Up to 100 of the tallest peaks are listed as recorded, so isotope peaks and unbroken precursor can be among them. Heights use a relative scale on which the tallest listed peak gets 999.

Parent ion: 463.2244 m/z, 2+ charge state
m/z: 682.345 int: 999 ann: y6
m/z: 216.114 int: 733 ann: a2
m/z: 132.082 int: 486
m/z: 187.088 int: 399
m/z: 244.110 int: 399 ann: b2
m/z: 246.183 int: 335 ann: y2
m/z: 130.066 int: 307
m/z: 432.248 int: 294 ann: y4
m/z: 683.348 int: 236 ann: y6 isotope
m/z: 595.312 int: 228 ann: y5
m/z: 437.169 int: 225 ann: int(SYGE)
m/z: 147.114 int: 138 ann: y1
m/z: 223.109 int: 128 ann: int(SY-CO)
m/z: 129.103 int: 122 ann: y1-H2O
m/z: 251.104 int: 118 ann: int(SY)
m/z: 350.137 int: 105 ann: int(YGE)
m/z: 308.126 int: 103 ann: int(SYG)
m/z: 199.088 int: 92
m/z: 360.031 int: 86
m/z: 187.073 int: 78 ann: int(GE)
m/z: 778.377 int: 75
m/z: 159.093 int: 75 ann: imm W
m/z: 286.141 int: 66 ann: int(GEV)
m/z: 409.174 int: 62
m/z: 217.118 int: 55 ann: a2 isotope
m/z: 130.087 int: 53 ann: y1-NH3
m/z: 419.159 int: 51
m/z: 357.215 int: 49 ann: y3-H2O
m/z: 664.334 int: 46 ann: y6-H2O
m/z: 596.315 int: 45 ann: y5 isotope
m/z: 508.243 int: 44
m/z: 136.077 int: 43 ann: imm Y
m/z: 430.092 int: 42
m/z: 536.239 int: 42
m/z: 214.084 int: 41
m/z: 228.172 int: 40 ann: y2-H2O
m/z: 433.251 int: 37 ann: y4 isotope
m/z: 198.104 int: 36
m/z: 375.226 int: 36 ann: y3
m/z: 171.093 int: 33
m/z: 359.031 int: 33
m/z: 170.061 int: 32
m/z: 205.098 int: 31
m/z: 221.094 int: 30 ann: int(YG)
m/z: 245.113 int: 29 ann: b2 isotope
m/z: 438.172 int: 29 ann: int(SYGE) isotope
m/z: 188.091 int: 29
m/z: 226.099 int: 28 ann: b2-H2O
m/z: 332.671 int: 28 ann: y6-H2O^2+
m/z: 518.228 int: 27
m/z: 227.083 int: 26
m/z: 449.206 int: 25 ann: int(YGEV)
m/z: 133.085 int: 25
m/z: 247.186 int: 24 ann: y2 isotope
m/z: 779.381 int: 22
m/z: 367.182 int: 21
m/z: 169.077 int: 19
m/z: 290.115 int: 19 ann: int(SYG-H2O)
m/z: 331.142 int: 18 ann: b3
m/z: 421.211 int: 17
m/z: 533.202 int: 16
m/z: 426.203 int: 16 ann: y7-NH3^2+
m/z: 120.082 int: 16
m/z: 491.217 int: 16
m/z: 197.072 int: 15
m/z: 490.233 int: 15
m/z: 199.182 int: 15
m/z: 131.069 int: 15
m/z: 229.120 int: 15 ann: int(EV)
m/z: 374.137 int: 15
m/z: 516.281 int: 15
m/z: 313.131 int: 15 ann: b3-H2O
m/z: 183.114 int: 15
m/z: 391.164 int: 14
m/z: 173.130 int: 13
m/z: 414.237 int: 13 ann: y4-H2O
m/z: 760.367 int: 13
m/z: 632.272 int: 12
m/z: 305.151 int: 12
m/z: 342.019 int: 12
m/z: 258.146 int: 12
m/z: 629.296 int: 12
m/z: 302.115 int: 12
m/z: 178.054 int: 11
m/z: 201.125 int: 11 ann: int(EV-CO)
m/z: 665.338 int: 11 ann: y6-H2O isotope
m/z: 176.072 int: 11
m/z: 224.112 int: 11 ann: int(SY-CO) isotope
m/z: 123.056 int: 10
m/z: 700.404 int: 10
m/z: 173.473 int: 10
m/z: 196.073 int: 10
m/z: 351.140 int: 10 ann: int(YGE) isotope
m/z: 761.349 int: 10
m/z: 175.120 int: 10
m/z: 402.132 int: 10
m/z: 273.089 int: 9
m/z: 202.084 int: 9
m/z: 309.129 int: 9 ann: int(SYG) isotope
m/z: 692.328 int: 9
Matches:
1. GWSYGEVK, probability 0.99
PTMs: none; Molecular formula: C43H60N10O13; Organism: Kuenenia stuttgartiensis; Measured neutral mass: 924.434 Da

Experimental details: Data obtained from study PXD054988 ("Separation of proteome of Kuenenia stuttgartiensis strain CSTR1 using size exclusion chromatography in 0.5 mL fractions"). The analysed material came from Candidatus Kuenenia stuttgartensis. French press lysis, SEC (Superdex 200, 100 mM ammonium bicarbonate), GAPDH internal standard, DTT/IAA, trypsin digestion, C18 desalting, nano-LC-MS/MS on Orbitrap Fusion, 60 min gradient. The enzyme used for digestion was trypsin. MS instrument: Orbitrap Fusion | fragmentation: HCD.